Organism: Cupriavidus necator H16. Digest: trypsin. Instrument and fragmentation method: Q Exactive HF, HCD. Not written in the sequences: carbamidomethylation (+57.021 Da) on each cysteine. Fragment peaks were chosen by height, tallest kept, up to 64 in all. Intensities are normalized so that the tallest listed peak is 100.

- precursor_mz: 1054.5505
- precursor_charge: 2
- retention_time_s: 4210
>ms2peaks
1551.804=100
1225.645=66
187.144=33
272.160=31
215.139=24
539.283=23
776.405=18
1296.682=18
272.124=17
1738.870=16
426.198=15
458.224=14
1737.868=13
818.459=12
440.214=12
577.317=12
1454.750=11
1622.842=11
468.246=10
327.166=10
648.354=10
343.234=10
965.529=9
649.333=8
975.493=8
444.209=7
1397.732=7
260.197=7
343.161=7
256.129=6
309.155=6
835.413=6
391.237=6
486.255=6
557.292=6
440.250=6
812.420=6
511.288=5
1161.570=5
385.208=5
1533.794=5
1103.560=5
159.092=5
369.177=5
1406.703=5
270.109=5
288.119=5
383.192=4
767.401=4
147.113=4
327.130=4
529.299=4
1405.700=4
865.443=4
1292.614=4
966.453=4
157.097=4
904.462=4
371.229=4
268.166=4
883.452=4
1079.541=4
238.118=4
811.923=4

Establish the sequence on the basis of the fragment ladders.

Precursor neutral mass is 2107.086 Da (m/z 1054.5505, charge state 2+).

y ions read from the C-terminal end; the starting point is water plus a proton (19.018):
y1 147.113: +128.095 = K
y2 260.197: +113.084 = L/I
y3 391.237: +131.040 = M
y4 577.317: +186.080 = W
y5 648.354: +71.037 = A
y7 818.459: +170.105 = a gap that may be A + V, or G + L/I (this step gives no order)
y8 965.529: +147.070 = F
y10 1225.645: +260.116 = a gap that may be L/I + M(+15.99), or P + Y (this step gives no order)
y11 1296.682: +71.037 = A
y12 1397.732: +101.050 = T
y13 1454.750: +57.018 = G
y14 1551.804: +97.054 = P
y15 1622.842: +71.038 = A
y16 1737.868: +115.026 = D
How far from the last y ion to MH+? 370.23 = a stretch that the mass alone does not identify

b ions read from the N-terminal end; the starting point is a proton (1.007):
b2 215.139: +214.132 = a gap that may be L/I + T (this step gives no order)
b3 272.160: +57.021 = G
b4 371.229: +99.069 = V
b5 486.255: +115.026 = D
b6 557.292: +71.037 = A
b(n) 812.420: +255.128 = a stretch that the mass alone does not identify
b(n) 883.452: +71.032 = A

Result: <214.132>GVDAPGTA<260.116>F<170.105>AWMLK, incomplete where a mass is shown. Read L as L or I.

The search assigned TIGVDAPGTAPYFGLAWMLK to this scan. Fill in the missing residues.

TI accounts for the 214.132 gap (calc. 214.132).
PY accounts for the 260.116 gap (calc. 260.116).
GL accounts for the 170.105 gap (calc. 170.106).
The peptide's calculated mass is 2107.081 Da.

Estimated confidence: high
Identified fragments: y1 = 147.113; int GV = 157.097; Imm-W = 159.092; a2 = 187.144; b2 = 215.139; int PGT-H2O = 238.118; int PGT = 256.129; y2 = 260.197; int GVD = 272.124; b3 = 272.160; int APGT = 327.166; int GVDA = 343.161; a4 = 343.234; b4 = 371.229; int VDAP = 383.192; int IGVD = 385.208; y3 = 391.237; b5-H2O = 468.246; b5 = 486.255; a6 = 529.299; b6-H2O = 539.283; b6 = 557.292; y4 = 577.317; y5 = 648.354; int PYFGLA = 649.333; y14-H2O²⁺ = 767.401; y14²⁺ = 776.405; y15²⁺ = 811.923; b9 = 812.420; y7 = 818.459; b10-H2O = 865.443; b10 = 883.452; y8 = 965.529; y10 = 1225.645; y11 = 1296.682; y12 = 1397.732; y13 = 1454.750; y14-H2O = 1533.794; y14 = 1551.804; y15 = 1622.842; y16 = 1737.868; y16+i = 1738.870